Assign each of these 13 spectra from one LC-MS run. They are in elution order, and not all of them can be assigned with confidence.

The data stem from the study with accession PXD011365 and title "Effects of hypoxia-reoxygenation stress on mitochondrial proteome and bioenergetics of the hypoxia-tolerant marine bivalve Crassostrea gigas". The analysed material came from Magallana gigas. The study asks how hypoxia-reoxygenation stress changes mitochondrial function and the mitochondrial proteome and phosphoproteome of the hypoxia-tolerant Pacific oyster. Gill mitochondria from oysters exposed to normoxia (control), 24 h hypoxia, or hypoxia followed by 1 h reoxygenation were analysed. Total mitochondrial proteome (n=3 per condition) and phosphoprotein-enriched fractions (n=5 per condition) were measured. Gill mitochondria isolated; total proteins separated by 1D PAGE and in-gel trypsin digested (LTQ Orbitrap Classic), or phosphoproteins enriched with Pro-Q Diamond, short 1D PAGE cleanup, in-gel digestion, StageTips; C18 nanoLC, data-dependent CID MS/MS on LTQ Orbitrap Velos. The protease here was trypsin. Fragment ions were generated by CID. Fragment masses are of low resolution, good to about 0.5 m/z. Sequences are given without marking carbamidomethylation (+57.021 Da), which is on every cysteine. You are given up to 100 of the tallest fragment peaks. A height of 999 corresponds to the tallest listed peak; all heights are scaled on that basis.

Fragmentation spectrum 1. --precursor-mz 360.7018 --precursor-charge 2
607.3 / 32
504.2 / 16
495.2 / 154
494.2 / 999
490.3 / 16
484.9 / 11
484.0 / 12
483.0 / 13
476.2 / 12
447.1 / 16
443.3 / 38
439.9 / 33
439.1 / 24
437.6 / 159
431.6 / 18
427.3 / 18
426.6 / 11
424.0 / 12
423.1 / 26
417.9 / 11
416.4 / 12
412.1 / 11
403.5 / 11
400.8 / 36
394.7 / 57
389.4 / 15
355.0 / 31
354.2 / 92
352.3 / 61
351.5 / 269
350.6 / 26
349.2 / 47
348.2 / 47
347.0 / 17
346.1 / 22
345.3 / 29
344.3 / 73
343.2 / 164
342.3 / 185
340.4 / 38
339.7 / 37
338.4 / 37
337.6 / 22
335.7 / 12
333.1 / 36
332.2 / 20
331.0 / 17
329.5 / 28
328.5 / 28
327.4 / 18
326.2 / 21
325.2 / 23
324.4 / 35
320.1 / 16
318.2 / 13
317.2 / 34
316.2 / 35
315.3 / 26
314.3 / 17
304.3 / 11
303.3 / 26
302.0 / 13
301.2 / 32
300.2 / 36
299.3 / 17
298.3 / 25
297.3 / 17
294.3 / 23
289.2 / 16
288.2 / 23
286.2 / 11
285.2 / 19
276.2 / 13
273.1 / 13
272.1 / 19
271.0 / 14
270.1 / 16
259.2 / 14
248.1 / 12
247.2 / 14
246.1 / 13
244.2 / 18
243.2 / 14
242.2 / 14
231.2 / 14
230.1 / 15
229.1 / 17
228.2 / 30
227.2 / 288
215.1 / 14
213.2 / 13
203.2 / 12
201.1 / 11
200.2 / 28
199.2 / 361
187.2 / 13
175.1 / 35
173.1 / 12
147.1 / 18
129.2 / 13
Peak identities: nothing assigned
Possible sequences: no peptide assigned

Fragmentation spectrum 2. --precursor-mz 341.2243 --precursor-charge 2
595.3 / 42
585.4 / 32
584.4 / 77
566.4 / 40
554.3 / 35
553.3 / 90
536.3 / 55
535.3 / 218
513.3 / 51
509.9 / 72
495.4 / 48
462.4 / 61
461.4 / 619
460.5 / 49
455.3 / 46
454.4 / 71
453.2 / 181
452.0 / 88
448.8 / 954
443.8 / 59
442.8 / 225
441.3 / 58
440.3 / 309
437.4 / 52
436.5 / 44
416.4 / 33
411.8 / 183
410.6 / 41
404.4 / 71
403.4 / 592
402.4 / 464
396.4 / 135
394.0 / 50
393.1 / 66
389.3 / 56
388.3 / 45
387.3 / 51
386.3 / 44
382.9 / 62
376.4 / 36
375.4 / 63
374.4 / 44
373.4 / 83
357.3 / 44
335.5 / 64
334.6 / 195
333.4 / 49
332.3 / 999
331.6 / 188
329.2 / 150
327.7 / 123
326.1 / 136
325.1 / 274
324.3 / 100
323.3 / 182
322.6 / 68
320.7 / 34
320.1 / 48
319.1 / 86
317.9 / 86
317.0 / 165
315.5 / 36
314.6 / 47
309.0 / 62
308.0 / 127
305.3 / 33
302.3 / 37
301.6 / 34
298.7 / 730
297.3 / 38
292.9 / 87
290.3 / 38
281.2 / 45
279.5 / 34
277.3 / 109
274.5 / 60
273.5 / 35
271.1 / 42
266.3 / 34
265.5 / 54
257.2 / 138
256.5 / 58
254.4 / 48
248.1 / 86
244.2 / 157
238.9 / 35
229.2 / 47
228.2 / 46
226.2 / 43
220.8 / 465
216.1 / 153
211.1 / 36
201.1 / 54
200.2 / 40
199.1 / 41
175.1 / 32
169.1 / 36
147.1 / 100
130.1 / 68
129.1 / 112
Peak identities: nothing assigned
Possible sequences: not identified

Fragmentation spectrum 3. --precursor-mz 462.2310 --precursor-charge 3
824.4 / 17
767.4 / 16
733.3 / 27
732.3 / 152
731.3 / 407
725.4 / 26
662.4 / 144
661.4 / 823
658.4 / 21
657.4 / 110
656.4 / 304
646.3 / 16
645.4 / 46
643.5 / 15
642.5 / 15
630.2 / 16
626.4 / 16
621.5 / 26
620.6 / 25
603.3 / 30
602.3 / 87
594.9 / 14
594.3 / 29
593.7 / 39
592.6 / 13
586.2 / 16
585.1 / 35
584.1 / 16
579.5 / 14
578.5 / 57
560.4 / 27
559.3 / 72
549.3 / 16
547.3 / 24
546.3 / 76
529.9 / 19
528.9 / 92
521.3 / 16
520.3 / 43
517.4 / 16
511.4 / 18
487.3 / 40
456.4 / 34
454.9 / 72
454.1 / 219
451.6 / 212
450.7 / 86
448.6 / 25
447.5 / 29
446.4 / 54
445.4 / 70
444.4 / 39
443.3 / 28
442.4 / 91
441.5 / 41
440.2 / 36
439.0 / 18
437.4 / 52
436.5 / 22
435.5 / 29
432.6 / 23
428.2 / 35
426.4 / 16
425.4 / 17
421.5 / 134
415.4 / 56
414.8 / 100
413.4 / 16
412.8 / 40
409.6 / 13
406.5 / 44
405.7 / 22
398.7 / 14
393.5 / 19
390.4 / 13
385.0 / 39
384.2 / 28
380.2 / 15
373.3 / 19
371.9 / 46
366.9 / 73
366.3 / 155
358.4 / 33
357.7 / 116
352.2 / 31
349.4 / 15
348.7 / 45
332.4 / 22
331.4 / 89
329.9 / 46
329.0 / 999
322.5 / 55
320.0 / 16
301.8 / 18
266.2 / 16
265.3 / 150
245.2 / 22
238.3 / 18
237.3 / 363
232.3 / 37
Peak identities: nothing assigned
Possible sequences: no peptide assigned

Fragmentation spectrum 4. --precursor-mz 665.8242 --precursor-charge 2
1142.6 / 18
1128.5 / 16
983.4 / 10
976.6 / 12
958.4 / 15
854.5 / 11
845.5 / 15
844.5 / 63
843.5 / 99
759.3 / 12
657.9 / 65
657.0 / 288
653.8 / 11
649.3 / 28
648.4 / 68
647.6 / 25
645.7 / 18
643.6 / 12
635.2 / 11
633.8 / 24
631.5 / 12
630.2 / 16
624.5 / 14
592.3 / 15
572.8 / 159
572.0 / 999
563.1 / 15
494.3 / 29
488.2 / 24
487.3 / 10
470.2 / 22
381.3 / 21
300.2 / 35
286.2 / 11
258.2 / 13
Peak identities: 487.3 y4; 843.5 y8; 572.0 y11^2; 488.2 b5; 470.2 b5-H2O; 657.0 parent-H2O^2
Possible sequences:
* STPSDPAGMQAIR (85%)
Share of listed intensity explained: 65%
Backbone bonds with an ion: 3 of 12

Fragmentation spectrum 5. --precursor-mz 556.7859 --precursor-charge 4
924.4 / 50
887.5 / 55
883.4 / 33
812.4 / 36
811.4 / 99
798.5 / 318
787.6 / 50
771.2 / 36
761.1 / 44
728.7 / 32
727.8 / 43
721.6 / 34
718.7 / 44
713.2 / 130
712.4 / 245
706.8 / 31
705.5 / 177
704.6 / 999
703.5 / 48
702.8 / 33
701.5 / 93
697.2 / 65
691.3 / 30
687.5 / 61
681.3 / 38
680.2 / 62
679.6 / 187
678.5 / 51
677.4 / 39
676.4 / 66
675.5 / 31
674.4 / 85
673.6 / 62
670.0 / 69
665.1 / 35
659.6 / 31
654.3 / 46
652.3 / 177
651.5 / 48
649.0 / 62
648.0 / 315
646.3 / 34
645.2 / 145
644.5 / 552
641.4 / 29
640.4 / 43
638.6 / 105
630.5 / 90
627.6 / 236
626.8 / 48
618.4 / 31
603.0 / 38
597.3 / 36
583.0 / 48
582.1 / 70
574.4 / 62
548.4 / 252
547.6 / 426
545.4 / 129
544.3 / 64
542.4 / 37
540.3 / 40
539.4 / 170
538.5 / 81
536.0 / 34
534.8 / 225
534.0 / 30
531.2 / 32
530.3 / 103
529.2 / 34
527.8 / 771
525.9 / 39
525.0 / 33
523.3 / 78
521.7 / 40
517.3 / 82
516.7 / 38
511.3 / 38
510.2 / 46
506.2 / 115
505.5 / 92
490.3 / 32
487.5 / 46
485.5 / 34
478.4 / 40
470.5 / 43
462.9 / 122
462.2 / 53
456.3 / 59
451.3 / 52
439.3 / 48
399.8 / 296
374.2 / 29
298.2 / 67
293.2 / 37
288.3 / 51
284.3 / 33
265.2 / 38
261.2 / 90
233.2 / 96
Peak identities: nothing assigned
Possible sequences: unidentified

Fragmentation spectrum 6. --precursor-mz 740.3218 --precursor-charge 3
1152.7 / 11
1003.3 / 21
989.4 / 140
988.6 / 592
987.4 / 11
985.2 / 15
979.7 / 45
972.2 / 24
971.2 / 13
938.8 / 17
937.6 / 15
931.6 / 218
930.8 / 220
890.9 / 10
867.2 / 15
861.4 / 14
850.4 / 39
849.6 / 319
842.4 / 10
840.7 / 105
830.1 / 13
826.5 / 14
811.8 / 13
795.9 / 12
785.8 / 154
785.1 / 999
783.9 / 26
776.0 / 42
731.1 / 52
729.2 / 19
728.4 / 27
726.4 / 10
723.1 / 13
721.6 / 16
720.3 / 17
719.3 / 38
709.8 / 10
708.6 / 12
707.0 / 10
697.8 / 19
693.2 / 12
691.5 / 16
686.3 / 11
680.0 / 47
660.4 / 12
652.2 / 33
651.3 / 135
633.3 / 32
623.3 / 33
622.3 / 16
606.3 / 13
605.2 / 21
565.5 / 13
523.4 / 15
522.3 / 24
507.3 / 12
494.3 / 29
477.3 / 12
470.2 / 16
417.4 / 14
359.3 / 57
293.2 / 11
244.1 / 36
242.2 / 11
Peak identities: 680.0 y12^2; 785.1 y14^2; 849.6 y15^2; 930.8 y16^2; 988.6 y17^2; 244.1 b2; 359.3 b3; 522.3 b4; 651.3 b5; 776.0 y14-H2O^2; 840.7 y15-H2O^2; 979.7 y17-H2O^2; 633.3 b5-H2O; 494.3 a4; 623.3 a5; 652.2 b5 iso1
Possible sequences:
* GWDYEPLDDETHTGADIER (90%)
Share of listed intensity explained: 69%
Backbone bonds with an ion: 5 of 18

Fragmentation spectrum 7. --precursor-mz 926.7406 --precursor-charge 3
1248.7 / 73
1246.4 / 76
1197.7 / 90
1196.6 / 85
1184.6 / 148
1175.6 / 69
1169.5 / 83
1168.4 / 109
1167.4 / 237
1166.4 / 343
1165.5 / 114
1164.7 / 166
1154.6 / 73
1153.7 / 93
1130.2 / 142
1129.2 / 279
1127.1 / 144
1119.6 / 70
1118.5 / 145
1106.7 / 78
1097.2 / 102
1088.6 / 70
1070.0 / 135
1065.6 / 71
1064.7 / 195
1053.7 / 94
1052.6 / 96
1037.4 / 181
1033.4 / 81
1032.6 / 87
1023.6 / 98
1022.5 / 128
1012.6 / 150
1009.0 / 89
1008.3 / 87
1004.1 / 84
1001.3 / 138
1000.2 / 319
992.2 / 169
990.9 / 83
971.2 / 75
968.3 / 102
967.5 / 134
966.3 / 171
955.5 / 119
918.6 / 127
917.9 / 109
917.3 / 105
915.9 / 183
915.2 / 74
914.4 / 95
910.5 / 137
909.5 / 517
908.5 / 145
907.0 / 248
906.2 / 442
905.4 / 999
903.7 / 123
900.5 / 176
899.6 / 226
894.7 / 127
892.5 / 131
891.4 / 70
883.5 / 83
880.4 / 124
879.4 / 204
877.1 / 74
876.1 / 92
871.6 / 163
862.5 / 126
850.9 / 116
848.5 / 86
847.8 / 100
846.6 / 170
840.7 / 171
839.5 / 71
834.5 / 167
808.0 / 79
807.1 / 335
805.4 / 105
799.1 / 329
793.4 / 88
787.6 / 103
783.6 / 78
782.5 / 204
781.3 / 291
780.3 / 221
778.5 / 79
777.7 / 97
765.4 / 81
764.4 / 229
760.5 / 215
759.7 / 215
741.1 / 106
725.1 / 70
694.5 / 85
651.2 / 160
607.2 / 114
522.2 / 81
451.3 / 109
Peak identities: nothing assigned
Possible sequences: none found

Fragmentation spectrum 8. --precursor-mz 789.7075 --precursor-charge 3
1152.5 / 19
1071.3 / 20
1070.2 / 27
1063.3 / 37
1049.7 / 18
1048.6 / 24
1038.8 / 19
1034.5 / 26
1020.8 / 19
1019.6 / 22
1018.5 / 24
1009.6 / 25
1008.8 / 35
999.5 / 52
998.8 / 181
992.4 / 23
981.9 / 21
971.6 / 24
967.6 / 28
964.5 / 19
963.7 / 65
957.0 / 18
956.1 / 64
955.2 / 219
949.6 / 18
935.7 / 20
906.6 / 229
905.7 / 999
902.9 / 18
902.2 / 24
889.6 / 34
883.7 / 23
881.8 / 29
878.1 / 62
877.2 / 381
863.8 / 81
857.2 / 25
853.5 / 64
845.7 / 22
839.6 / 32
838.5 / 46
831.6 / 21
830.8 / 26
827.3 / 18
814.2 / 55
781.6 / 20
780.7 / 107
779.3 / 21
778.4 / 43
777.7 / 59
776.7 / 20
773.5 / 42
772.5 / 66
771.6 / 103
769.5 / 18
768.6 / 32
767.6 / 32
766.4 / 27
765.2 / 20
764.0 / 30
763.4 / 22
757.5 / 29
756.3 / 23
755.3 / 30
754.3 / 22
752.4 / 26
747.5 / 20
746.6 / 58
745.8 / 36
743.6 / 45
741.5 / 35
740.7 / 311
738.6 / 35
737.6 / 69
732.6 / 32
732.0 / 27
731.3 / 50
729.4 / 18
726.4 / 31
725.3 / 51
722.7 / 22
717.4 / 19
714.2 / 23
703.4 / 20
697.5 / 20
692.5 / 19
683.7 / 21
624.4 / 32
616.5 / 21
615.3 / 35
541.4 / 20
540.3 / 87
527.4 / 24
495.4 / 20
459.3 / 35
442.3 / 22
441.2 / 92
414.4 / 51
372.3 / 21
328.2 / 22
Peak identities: 877.2 y16^2; 905.7 y17^2; 955.2 y18^2; 998.8 y19^2; 459.3 b4; 615.3 b6; 441.2 b4-H2O; 540.3 b5-H2O; 442.3 b4-H2O iso1; 541.4 b5-H2O iso1
Possible sequences:
* (ac)-AEESVGPGIVEWYGGGDRPGHR (90%)
Share of listed intensity explained: 38%
Backbone bonds with an ion: 4 of 21

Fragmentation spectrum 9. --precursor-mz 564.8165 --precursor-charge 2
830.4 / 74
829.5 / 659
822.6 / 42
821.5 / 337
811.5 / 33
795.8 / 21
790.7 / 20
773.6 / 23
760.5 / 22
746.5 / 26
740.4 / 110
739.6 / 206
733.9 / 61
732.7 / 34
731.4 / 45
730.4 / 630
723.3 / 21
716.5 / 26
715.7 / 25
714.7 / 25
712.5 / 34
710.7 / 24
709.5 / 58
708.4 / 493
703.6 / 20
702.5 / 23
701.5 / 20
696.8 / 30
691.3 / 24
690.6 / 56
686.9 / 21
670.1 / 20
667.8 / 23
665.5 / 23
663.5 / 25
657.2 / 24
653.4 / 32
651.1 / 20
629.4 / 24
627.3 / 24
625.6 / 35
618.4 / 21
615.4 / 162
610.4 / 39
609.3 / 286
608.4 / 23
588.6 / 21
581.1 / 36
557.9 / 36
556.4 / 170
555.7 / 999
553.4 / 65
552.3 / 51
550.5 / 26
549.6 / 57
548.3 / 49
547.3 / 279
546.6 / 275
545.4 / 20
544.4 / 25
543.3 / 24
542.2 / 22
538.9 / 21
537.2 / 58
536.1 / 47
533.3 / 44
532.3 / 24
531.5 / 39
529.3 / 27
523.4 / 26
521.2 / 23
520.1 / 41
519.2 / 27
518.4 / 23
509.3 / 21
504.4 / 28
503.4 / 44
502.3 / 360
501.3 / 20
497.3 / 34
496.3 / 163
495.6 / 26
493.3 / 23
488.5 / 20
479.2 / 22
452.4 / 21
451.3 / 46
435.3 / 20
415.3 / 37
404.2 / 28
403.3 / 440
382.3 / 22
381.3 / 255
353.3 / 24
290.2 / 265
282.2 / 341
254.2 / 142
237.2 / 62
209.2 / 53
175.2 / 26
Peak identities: nothing assigned
Possible sequences: unassigned

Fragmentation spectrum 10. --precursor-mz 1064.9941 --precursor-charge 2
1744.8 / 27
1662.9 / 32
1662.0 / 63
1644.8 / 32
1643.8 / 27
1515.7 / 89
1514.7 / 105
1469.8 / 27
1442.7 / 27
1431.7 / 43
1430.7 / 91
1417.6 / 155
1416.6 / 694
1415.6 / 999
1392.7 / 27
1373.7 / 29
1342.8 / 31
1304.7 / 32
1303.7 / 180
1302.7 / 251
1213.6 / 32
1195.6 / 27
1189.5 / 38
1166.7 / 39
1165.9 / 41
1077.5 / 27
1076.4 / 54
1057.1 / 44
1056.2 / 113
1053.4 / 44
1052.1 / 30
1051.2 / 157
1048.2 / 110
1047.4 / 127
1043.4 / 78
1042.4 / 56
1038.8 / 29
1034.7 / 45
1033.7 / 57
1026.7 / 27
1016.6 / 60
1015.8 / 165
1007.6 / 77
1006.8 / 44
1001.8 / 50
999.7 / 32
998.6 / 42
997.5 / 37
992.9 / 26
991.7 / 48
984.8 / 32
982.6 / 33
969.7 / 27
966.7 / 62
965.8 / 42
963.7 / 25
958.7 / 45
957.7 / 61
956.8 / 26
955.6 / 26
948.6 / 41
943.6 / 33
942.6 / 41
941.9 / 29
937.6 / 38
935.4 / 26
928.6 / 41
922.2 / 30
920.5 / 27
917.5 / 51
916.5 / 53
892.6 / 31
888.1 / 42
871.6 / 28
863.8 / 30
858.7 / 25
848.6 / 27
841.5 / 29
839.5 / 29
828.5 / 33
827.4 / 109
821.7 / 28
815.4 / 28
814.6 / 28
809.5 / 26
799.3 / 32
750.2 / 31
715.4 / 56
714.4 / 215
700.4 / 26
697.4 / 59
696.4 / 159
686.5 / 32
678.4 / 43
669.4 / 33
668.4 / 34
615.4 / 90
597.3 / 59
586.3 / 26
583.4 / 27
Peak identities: 668.4 y5; 815.4 y6; 916.5 y7; 1076.4 y8; 1189.5 y9; 1415.6 y11; 1514.7 y12; 1643.8 y13; 1744.8 y14; 615.4 b6; 714.4 b7; 1213.6 b11; 597.3 b6-H2O; 696.4 b7-H2O; 1195.6 b11-H2O; 686.5 a7; 1056.2 parent-H2O^2; 697.4 b7-H2O iso1; 715.4 b7 iso1; 1077.5 y8 iso1; 1416.6 y11 iso1; 1515.7 y12 iso1; 1644.8 y13 iso1
Possible sequences:
* GVDLTEVPELCTFDYNEK (95%)
Share of listed intensity explained: 44%
Backbone bonds with an ion: 9 of 17

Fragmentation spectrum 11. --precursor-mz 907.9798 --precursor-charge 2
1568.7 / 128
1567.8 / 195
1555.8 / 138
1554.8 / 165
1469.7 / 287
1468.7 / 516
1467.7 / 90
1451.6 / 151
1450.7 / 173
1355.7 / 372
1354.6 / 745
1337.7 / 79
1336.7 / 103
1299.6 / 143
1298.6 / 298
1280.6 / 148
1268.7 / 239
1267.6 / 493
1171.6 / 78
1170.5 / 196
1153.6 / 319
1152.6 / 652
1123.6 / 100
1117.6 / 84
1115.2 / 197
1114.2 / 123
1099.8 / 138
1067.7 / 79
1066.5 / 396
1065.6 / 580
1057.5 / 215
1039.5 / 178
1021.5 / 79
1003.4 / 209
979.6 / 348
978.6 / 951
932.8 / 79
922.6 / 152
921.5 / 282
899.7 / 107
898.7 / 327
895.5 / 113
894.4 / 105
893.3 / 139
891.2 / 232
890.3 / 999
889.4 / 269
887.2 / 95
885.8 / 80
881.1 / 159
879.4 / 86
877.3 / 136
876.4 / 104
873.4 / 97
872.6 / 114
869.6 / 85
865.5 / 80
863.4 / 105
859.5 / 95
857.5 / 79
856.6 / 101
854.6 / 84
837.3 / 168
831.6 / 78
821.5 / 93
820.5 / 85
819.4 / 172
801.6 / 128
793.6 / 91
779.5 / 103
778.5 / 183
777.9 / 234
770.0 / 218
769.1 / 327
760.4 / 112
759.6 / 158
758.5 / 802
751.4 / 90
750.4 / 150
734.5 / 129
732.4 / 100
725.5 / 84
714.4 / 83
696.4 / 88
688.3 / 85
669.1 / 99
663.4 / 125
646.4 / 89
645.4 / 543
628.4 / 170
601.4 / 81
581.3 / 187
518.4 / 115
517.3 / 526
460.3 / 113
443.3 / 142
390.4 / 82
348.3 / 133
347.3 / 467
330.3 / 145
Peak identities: nothing assigned
Possible sequences: no confident match

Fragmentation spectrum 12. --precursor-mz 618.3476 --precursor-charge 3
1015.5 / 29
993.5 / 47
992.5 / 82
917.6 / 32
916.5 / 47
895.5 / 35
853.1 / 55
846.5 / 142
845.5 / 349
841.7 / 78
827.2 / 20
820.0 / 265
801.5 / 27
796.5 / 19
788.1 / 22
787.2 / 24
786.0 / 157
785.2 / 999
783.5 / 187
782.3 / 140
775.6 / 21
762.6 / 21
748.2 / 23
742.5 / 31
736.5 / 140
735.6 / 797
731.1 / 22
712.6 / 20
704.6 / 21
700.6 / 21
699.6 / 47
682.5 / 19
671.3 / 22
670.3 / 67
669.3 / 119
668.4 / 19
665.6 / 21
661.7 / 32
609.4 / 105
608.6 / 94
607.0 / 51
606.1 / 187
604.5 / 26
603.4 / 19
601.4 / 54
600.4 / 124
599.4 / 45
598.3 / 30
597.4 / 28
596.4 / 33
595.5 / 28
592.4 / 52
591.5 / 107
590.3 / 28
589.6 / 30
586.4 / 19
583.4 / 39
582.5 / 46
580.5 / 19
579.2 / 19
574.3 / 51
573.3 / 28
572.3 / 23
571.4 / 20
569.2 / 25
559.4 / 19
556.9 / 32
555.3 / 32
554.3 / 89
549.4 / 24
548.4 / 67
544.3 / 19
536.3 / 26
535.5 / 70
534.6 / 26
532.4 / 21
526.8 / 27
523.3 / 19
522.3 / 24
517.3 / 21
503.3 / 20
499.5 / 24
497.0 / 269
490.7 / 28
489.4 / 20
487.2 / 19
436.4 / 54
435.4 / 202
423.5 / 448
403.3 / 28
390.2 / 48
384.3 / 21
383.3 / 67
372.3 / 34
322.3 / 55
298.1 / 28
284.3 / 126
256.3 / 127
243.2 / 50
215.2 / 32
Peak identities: nothing assigned
Possible sequences: none found

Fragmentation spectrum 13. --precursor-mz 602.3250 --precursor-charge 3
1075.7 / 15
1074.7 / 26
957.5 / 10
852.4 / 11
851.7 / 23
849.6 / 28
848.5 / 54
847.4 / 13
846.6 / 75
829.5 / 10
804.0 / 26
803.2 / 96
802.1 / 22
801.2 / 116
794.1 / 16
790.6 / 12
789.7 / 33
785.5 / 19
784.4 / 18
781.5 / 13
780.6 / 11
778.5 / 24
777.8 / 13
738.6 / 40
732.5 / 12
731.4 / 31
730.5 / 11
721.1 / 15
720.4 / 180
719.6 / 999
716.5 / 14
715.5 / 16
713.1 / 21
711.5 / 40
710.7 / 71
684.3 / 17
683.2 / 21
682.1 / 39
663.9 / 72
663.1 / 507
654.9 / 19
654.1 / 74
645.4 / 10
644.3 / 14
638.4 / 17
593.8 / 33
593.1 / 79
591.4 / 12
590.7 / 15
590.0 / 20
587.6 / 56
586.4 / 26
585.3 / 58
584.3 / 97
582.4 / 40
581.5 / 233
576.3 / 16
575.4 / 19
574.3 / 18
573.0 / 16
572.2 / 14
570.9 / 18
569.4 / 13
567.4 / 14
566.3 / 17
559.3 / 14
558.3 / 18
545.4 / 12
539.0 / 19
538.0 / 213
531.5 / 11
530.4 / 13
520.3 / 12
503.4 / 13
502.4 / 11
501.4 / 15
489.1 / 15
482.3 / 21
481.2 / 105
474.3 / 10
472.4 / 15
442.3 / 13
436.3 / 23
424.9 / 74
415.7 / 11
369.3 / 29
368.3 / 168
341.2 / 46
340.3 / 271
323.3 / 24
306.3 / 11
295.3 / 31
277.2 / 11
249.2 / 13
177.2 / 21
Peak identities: nothing assigned
Possible sequences: unknown